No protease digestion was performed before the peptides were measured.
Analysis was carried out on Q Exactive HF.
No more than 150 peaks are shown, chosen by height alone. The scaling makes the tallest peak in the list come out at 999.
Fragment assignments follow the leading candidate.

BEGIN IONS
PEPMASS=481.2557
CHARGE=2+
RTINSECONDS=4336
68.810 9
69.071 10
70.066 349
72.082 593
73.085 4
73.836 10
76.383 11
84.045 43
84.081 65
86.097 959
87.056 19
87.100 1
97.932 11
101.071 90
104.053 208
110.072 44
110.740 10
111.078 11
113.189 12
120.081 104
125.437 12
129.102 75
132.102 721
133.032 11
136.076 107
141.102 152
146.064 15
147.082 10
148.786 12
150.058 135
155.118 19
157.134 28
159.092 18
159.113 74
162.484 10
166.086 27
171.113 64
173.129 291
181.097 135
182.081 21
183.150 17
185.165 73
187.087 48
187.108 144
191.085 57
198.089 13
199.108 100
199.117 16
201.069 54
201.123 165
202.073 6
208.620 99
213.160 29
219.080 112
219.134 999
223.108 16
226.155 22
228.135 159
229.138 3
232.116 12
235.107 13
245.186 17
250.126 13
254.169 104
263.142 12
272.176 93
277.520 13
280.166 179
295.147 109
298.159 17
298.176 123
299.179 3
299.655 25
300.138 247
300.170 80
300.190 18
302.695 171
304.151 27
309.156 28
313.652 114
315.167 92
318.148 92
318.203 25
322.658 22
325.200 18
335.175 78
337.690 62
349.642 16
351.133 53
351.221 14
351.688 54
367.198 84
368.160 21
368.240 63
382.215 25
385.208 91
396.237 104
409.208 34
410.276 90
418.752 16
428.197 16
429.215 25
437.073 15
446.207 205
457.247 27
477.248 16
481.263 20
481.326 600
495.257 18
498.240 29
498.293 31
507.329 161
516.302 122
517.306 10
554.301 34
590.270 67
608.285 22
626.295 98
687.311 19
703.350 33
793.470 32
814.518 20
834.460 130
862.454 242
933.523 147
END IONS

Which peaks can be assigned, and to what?
70.066 [imm(P)] | 72.082 [imm(V)] | 73.085 [imm(V) M+1] | 84.045 [imm(Q-NH3)] | 86.097 [imm(L/I)] | 87.100 [imm(L/I) M+1] | 101.071 [imm(Q)] | 104.053 [imm(M)] | 132.102 [y1] | 159.113 [int SV-CO] | 171.113 [int PT-CO] | 181.097 [int PT-H2O] | 187.108 [int SV] | 191.085 [a2] | 199.108 [int PT] | 201.069 [b2-H2O] | 201.123 [y2-H2O] | 202.073 [b2-H2O M+1] | 219.080 [b2] | 219.134 [y2] | 228.135 [int VQ] | 229.138 [int VQ M+1] | 280.166 [int PTV-H2O] | 298.176 [int PTV] | 299.179 [int PTV M+1] | 300.138 [b3-H2O] | 300.190 [y3-H2O] | 315.167 [int SVQ] | 318.148 [b3] | 318.203 [y3] | 385.208 [int PTVS] | 428.197 [b4-H2O] | 446.207 [b4] | 498.293 [y5-H2O] | 516.302 [y5] | 517.306 [y5 M+1] | 626.295 [b6-H2O]

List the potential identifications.
1. MSVQPTVSL | 0.99

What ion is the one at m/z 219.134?
Ion: y2. m/z: 219.134. Corresponds to the last 2 residues (SL), charge 1+.

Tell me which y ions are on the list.
y1, y2, y3 and y5.

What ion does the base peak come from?
At m/z 219.134: y2, corresponding to the last 2 residues (SL), charge 1+.